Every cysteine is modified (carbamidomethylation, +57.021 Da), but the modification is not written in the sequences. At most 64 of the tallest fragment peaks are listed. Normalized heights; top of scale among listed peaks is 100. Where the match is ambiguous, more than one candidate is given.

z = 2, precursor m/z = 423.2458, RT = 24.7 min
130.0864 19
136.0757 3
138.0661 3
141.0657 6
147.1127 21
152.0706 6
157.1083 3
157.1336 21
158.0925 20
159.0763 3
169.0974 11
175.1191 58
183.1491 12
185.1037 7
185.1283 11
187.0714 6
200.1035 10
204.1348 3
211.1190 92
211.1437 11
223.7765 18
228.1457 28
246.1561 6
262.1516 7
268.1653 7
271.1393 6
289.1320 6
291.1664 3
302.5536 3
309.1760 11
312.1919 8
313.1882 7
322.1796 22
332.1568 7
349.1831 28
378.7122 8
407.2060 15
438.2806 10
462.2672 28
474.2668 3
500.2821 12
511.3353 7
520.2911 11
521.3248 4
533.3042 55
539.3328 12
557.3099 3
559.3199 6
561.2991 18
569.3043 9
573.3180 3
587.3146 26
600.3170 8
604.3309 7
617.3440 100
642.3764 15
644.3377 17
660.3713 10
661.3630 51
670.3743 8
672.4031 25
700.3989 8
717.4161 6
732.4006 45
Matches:
* IAQAISSR - 99%
Monoisotopic mass: 844.4767 Da
Mass error: +0.5 ppm
Bond coverage: 7 of 7
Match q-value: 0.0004
Species: Cajanus cajan
Precursor neutral mass: 844.477 Da
Residues whose order the peaks leave open: none
Fragment matches: 157.1083 y1-H2O; 157.1336 a2; 158.0925 y1-NH3; 175.1191 y1; 185.1283 b2; 262.1516 y2; 271.1393 int AQA; 313.1882 b3; 322.1796 y6-H2O^2+; 332.1568 y3-NH3; 349.1831 y3; 462.2672 y4; 533.3042 y5; 644.3377 y6-NH3; 661.3630 y6; 732.4006 y7

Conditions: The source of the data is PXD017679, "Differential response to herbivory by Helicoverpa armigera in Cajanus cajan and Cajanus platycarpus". Organism: Cajanus cajan. Sample conditions: material: leaf. Digestion was done with trypsin. Data acquired on Q Exactive HF.